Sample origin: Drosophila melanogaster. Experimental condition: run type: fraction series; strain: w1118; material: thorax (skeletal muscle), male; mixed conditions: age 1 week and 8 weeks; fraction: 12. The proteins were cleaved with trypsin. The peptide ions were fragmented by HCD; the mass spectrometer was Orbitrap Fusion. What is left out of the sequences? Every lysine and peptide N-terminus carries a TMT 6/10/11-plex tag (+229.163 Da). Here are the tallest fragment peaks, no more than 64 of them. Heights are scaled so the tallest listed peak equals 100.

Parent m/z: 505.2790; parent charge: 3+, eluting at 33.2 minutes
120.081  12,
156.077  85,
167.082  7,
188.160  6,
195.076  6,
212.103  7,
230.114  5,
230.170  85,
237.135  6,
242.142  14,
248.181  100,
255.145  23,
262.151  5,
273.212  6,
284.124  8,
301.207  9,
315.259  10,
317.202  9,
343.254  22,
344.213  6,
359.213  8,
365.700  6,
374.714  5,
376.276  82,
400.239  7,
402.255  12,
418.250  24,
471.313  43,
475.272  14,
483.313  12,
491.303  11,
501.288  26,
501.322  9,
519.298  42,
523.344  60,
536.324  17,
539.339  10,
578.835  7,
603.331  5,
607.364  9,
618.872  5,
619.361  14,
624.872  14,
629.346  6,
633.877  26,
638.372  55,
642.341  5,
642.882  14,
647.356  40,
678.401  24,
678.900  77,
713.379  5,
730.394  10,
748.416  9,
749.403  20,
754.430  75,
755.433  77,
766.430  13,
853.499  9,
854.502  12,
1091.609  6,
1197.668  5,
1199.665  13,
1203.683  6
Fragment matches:
  230.170 tag ion
  376.276 y1
  523.344 y2
  638.372 y3
  519.298 b3
  647.356 b4
  501.288 b3-H2O
  418.250 b2
  749.403 y4-NH3
  619.361 a4
  766.430 y4
  120.081 imm F
  491.303 a3
  730.394 b5-H2O
  748.416 y4-H2O
  317.202 b1
  400.239 b2-H2O
  629.346 b4-H2O
  374.714 y4-H2O++
Sequence: STTQTQDFK (prob. 99%)
Mods: only the fixed ones
Chemical formula: C60[13C]8H110N14[15N]2O22
Precursor mass error: -2.5 ppm
Backbone bonds with an ion: 8 of 8
Protein match: FERM, ARHGEF and pleckstrin domain-containing protein 1 (Cdep, Q2M1E6)
Taxon: Drosophila melanogaster
Order not shown by the fragments: none